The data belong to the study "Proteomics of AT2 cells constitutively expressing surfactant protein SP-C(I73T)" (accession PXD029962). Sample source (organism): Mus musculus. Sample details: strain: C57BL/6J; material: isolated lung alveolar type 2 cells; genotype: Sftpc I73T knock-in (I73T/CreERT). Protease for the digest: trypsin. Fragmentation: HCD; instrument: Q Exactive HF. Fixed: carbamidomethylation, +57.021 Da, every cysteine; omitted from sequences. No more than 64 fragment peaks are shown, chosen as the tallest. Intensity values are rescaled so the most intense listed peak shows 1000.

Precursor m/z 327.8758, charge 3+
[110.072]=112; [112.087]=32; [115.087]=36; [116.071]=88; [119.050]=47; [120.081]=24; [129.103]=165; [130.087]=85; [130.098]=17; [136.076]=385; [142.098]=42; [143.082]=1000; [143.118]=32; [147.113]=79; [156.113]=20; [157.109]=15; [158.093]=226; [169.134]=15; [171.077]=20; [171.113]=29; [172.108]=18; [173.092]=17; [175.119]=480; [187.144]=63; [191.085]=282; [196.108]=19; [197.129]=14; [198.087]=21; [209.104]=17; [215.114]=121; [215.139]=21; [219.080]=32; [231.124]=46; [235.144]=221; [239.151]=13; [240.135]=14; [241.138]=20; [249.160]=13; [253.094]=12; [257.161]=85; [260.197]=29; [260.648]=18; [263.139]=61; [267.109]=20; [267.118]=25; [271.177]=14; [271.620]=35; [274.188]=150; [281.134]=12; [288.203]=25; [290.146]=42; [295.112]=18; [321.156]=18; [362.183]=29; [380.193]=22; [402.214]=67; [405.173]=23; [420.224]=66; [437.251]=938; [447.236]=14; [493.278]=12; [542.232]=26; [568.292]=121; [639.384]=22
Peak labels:
y1+: 147.113
y2+: 260.197
y3++: 187.144
y5+: 639.384
b2+: 215.139
y1-H2O+: 129.103
y1-NH3+: 130.087
b2-H2O+: 197.129
imm H: 110.072
Top hit: TLKHELLK [90%]
Mods: none
Chemical formula: C45H80N12O12
Calculated monoisotopic mass: 980.6019 Da
Cleavages seen: 5 of 7
From protein: Serum paraoxonase/lactonase 3 (Pon3, Q62087)
Protein positions: 157-164
Species: Mus musculus
Measured neutral mass: 980.606 Da